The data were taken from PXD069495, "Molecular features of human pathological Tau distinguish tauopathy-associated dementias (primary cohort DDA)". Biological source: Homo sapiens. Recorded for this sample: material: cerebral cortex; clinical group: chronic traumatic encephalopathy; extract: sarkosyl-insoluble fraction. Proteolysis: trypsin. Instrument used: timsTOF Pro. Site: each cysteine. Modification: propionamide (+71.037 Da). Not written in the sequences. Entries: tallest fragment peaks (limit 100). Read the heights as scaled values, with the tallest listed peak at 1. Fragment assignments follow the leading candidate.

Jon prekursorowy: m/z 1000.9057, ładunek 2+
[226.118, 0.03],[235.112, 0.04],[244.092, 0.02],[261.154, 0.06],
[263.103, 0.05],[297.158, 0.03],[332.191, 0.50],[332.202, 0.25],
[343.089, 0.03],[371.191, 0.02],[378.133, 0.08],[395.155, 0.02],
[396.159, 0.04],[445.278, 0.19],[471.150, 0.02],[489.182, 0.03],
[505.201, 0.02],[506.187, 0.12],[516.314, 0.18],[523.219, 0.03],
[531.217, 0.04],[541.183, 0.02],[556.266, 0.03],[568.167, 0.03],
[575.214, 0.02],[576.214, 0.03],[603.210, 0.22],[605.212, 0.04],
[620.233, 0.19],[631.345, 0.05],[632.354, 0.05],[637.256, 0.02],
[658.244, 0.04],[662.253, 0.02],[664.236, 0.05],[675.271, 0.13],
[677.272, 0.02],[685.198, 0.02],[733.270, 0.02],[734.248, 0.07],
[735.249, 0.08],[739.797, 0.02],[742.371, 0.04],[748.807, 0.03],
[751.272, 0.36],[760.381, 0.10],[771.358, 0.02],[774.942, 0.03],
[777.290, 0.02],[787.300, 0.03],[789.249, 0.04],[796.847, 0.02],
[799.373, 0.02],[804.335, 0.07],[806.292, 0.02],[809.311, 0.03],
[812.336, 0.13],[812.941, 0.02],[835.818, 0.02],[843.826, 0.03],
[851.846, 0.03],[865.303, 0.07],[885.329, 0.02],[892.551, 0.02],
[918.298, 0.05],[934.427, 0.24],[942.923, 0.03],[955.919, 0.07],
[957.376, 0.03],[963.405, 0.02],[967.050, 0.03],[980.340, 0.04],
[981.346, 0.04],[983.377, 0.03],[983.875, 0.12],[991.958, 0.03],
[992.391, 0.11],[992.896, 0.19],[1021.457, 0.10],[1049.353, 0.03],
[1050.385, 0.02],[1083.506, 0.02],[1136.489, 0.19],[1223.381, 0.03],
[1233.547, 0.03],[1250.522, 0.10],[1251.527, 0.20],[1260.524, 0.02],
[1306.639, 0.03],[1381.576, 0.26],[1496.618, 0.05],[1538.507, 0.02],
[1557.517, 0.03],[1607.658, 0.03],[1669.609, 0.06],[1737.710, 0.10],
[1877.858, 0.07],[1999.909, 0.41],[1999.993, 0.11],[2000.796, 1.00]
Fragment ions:
precursor: 2000.80
y3: 332.19
b6: 751.27
y12: 1381.58
y8: 934.43
b5-NH3: 603.21
y10: 1136.49
precursor-NH3++ 13C: 992.90
y4: 445.28
b5: 620.23
y5: 516.31
y14++: 812.34
b4: 506.19
precursor-NH3++: 992.39
y11: 1250.52
y9: 1021.46
y7: 760.38
b3: 378.13
b6-NH3: 734.25
b7: 865.30
b14: 1669.61
y2: 261.15
y6: 631.35
b2: 263.10
a2: 235.11
b8 13C: 981.35
y7-H2O: 742.37
b8: 980.34
b9-H2O: 1049.35
DALA internal: 371.19
y13-NH3++: 739.80
DQ internal: 244.09
b6-H2O: 733.27
b13-H2O: 1538.51
FDQN internal: 505.20
Peptide candidates:
1. DFDQNMNDSCEDALANK (0.99)
PTMs: only the fixed ones
Chemical formula: C79H121N23O34S2
Monoisotopic mass: 1999.7888 Da
Explained intensity: 61%
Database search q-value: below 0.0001
Taxon: Homo sapiens